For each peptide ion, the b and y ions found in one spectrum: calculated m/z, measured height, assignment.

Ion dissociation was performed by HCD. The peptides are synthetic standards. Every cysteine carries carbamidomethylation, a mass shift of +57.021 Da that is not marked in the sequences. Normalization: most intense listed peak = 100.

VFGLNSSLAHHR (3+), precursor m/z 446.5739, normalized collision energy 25
175.119(5%) = y1
247.144(11%) = b2
260.641(1%) = y4++
304.166(1%) = b3
312.178(6%) = y2
360.699(1%) = y6++
404.215(4%) = y7++
449.237(7%) = y3
461.236(18%) = y8++
517.778(8%) = y9++
520.274(7%) = y4
546.289(100%) = y10++
619.823(57%) = y11++
633.358(5%) = y5
720.390(6%) = y6
807.422(6%) = y7
921.465(6%) = y8

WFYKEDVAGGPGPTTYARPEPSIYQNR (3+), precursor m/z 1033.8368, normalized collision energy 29
175.119(12%) = y1
334.155(57%) = b2
439.230(3%) = y7++
497.218(21%) = b3
580.284(3%) = y4
625.313(8%) = b4
630.328(3%) = y10++
665.847(4%) = y11++
747.378(4%) = y12++
754.356(21%) = b5
797.902(3%) = y13++
869.383(23%) = b6
877.453(20%) = y7
896.952(8%) = y15++
925.463(5%) = y16++
968.451(20%) = b7
973.990(47%) = y17++
998.981(4%) = b18++
1002.500(36%) = y18++
1031.011(100%) = y19++
1039.488(17%) = b8
1066.530(97%) = y20++
1096.510(6%) = b9
1103.548(12%) = y9
1116.064(35%) = y21++
1153.531(8%) = b10
1173.577(41%) = y22++
1238.099(55%) = y23++
1302.146(11%) = y24++
1383.678(10%) = y25++

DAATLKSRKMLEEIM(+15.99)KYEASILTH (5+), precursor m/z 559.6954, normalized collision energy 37
156.077(100%) = y1
187.071(22%) = b2
242.150(4%) = y4++
257.124(35%) = y2
258.108(4%) = b3
359.156(4%) = b4
370.208(27%) = y3
483.293(7%) = y4
486.285(2%) = b9++
531.285(5%) = y9++
570.325(13%) = y5
641.362(9%) = y6
675.688(3%) = b17+++
737.390(6%) = b13++
867.450(8%) = b15++
933.468(4%) = y8

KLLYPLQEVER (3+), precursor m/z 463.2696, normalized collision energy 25
175.119(10%) = y1
202.119(2%) = y3++
242.186(1%) = b2
259.670(1%) = b4++
266.640(1%) = y4++
304.162(12%) = y2
308.197(29%) = b5++
330.669(7%) = y5++
355.270(8%) = b3
364.739(3%) = b6++
387.211(1%) = y6++
403.230(26%) = y3
428.768(2%) = b7++
435.738(15%) = y7++
493.289(1%) = b8++
517.269(8%) = y8++
518.334(100%) = b4
532.273(73%) = y4
615.386(34%) = b5
630.353(1%) = y10++
660.331(71%) = y5
728.471(25%) = b6
773.415(4%) = y6
856.529(3%) = b7
870.468(2%) = y7
985.572(1%) = b8
1033.531(1%) = y8

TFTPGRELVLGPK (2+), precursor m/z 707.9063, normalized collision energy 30
147.113(14%) = y1
244.166(65%) = y2
249.123(61%) = b2
301.187(100%) = y3
350.171(17%) = b3
414.271(45%) = y4
501.274(4%) = b9++
513.340(7%) = y5
533.324(63%) = y10++
583.848(52%) = y11++
586.327(3%) = b11++
626.424(5%) = y6
657.382(15%) = y12++
755.466(4%) = y7
789.389(5%) = b7
902.473(9%) = b8
968.589(4%) = y9
1001.541(44%) = b9
1065.641(74%) = y10
1114.625(64%) = b10
1166.689(25%) = y11
1171.647(69%) = b11

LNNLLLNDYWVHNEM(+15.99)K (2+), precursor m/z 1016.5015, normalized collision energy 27
147.113(5%) = y1
228.134(43%) = b2
294.148(19%) = y2
342.177(93%) = b3
455.261(77%) = b4
537.234(29%) = y4
568.345(39%) = b5
674.293(61%) = y5
681.429(6%) = b6
773.361(39%) = y6
789.375(11%) = y12++
902.938(22%) = y14++
959.440(31%) = y7
1122.504(36%) = y8
1237.531(22%) = y9
1351.574(81%) = y10
1464.658(100%) = y11
1495.769(11%) = b12
1577.742(47%) = y12

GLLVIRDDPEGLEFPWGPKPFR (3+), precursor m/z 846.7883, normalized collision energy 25
171.113(8%) = b2
175.119(11%) = y1
284.197(13%) = b3
322.698(5%) = y5++
351.208(10%) = y6++
383.265(10%) = b4
419.240(23%) = y3
444.248(4%) = y7++
492.774(100%) = y8++
496.349(2%) = b5
554.803(2%) = b10++
566.309(65%) = y9++
583.314(17%) = b11++
630.830(10%) = y10++
639.856(19%) = b12++
644.388(19%) = y5
652.450(3%) = b6
687.372(3%) = y11++
701.409(22%) = y6
704.378(35%) = b13++
715.883(17%) = y12++
767.477(5%) = b7
777.912(8%) = b14++
826.438(5%) = b15++
828.930(99%) = y14++
882.504(68%) = b8
886.444(4%) = y15++
887.489(17%) = y7
947.989(5%) = b17++
984.541(82%) = y8
1078.550(5%) = y18++
1108.600(10%) = b10
1128.084(3%) = y19++
1131.610(16%) = y9
1165.621(16%) = b11
1182.623(3%) = b21++
1184.626(4%) = y20++
1260.652(6%) = y10
1278.705(6%) = b12
1407.748(29%) = b13
1430.758(2%) = y12
1554.816(24%) = b14